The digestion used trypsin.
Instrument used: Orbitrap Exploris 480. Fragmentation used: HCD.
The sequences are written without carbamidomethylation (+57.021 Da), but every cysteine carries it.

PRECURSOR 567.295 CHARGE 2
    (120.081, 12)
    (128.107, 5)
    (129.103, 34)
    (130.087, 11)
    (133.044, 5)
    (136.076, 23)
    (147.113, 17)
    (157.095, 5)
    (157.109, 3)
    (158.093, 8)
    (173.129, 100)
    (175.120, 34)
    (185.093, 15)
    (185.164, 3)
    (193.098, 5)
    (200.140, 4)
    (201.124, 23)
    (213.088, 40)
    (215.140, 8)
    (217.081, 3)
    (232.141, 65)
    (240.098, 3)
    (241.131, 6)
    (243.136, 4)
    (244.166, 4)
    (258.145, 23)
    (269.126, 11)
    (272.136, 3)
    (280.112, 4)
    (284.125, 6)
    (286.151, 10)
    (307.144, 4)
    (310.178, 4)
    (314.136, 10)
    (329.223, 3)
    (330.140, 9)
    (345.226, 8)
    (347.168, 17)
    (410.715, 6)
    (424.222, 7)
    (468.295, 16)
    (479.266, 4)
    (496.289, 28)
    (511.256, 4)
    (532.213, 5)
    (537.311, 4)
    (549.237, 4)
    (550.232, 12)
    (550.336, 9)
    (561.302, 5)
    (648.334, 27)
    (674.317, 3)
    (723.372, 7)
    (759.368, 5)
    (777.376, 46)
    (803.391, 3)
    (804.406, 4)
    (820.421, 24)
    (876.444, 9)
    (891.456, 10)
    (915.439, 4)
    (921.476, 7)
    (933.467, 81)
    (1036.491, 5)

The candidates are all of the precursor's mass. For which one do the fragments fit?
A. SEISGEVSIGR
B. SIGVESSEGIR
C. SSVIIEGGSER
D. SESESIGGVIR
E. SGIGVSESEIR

Candidate B. b and y ions that find a matching peak: 5 for A, 9 for B, 1 for C, 2 for D and 3 for E.

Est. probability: 99%
What each peak is:
y1 +R: 175.12
y3 +GI: 345.23
y5 +SE: 561.30
y6 +S: 648.33
y7 +E: 777.38
y8 +V: 876.44
y9 +G: 933.47
b2 +SI: 201.12
b3 +G: 258.15
y1-H2O: 157.11
y1-NH3: 158.09
y7-H2O: 759.37
a2: 173.13
internal-ES: 217.08